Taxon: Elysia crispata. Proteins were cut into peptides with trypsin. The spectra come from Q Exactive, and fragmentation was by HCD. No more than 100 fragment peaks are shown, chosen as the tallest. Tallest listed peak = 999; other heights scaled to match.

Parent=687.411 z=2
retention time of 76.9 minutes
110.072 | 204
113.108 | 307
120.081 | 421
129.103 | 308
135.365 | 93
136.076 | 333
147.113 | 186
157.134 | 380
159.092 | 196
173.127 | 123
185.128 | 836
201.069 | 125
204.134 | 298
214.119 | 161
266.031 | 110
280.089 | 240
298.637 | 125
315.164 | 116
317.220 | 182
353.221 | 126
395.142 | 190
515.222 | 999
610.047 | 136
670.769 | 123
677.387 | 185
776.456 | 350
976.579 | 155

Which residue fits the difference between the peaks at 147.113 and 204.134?
Subtraction gives 57.021, which matches the residue mass of glycine (G) (57.021).

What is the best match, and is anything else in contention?
IAVNSLVNFVIGK (secure, 99%)

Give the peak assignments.
ion	m/z
immonium F	120.081
y1-H2O	129.103
y1	147.113
a2	157.134
b2	185.128
y2	204.134
internal VN	214.119
internal NSL	315.164
y3	317.220
y6	677.387
y7	776.456
y9	976.579

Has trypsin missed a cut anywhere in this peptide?
No, none.

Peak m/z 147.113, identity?
The peak at m/z 147.113 is assigned to y1, which represents the last residue (K), charge 1+.